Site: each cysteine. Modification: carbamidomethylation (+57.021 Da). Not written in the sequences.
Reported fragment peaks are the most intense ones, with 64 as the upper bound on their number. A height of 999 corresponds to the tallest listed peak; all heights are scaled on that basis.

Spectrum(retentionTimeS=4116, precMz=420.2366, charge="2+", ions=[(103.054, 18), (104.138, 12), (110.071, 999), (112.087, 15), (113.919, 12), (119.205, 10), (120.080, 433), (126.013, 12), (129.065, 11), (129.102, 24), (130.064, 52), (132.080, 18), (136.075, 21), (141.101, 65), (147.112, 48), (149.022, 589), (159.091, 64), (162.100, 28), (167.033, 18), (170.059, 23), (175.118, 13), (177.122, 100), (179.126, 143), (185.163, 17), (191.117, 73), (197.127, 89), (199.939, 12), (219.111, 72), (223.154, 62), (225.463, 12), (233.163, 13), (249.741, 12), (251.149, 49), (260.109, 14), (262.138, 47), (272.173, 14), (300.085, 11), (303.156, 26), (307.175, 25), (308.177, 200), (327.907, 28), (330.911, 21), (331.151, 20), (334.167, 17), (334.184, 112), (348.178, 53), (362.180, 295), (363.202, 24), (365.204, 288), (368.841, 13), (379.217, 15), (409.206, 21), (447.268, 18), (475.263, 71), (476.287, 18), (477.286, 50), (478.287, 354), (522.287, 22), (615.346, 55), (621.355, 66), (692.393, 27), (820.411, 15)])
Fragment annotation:
- Imm-F, 120.080
- y1-H2O, 129.102
- y1, 147.112
- a2, 191.117
- b2, 219.111
- y2, 262.138
- y3, 409.206
- y4, 522.287
- y5, 621.355
- y6, 692.393
Call: FAVLFDK
Confidence: 99%
Chemical formula: C42H62N8O10 | Calculated mass: 838.4589 Da | Precursor error: -0.3 ppm | Explained intensity: 16% | Bond coverage: 6 of 6 | Taxon: Brugia malayi | Precursor neutral mass: 838.459 Da | Residues the ladder does not order: none

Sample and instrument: Species of origin: Brugia malayi. The sample: material: whole worms; time: adult female; treatment: PNGase F deglycosylation in 18O water; extract: total tryptic peptides (no enrichment). The sample was digested using trypsin. The mass spectrometer used was Q Exactive, with HCD as the fragmentation method.